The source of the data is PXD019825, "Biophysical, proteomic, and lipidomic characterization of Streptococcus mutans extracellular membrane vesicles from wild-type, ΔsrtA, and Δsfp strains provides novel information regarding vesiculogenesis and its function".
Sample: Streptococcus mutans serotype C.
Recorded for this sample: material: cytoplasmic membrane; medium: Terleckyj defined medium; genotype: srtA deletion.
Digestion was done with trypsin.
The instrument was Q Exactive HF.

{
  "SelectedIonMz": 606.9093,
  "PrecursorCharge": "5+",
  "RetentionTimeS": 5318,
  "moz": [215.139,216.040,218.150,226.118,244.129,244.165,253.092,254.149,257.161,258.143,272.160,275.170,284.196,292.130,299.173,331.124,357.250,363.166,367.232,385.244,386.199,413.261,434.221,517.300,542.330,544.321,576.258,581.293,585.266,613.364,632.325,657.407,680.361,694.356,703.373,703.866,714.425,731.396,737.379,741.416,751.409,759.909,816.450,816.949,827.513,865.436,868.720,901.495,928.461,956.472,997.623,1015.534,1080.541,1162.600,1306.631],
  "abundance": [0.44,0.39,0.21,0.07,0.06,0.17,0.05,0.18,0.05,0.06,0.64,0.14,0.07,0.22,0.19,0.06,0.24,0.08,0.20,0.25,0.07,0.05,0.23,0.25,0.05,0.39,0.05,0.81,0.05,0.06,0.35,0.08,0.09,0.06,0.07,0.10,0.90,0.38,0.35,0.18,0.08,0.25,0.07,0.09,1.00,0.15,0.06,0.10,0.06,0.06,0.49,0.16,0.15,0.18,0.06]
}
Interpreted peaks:
ion	m/z
y(2)	218.150
SGAD internal	331.124
AQY internal	363.166
y(4)	434.221
b(6)	542.330
y(5)	581.293
b(7)	613.364
y(6)	680.361
b(15)-NH3++	694.356
y(7)	737.379
b(8)	741.416
y(9)	865.436
y(20)++	956.472
y(12)	1080.541
Candidates:
#1 GKTIAAAQYASGADVIYQAAGGTGAGVFSEAK | 0.90
Modifications: none
Monoisotopic mass: 3029.5094 Da
Bond coverage: 11 of 31
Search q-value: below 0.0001
Protein: BMP family protein (lpp, Q4U3W7)
Residues: 209-240
Protein's organism: Streptococcus mutans
Neutral mass: 3029.510 Da
Further peaks fit a co-eluting peptide: ANIIDKFNGLVDLEQK, 3+, precursor 606.33. Ions: y(2) 275.170, b(3) 299.173, y(5) 632.325, y(8) 901.495, y(9) 1015.534, y(10) 1162.600